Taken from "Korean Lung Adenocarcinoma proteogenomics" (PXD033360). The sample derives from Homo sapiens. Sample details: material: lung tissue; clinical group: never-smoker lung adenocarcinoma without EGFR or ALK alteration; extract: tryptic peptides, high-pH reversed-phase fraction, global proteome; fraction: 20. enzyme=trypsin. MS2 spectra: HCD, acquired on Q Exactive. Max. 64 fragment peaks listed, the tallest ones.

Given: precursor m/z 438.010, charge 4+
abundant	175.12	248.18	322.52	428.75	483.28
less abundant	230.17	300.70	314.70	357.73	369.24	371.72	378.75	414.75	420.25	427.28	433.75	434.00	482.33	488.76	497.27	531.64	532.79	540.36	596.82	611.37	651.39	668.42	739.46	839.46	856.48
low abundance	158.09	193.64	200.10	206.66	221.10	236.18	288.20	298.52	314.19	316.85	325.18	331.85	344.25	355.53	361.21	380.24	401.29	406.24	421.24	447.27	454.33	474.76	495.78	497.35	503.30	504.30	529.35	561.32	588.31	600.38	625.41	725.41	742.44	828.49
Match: (+229.16)-RLENNHAQLLRR, 0.99
Elemental formula: C71[13C]4H130N27[15N]O20; Monoisotopic mass: 1748.0121 Da; Explained intensity: 59%; Cleavages seen: 8 of 11; Source protein: Caveolae-associated protein 2 (CAVIN2, O95810); Location: 141-152; Species: Homo sapiens; Neutral mass: 1748.011 Da
Ion assignments:
m/z 175.12: y1
m/z 378.75: y6 2+
m/z 447.27: y7 2+
m/z 298.52: y7 3+
m/z 504.30: y8 2+
m/z 561.32: y9 2+
m/z 193.64: b1 2+
m/z 314.70: b3 2+
m/z 742.44: b4
m/z 371.72: b4 2+
m/z 856.48: b5
m/z 428.75: b5 2+
m/z 497.27: b6 2+
m/z 331.85: b6 3+
m/z 532.79: b7 2+
m/z 355.53: b7 3+
m/z 596.82: b8 2+
m/z 158.09: y1-NH3
m/z 314.19: y2-NH3
m/z 427.28: y3-NH3
m/z 540.36: y4-NH3
m/z 668.42: y5-NH3
m/z 739.46: y6-NH3
m/z 495.78: y8-NH3 2+
m/z 482.33: b2-NH3
m/z 611.37: b3-NH3
m/z 725.41: b4-NH3
m/z 839.46: b5-NH3
m/z 488.76: b6-NH3 2+
m/z 588.31: b8-NH3 2+
m/z 828.49: a5
m/z 433.75: p-NH3 4+
m/z 200.10: internal-AQ
m/z 230.17: intact tag
m/z 434.00: p-NH3 4+ isotope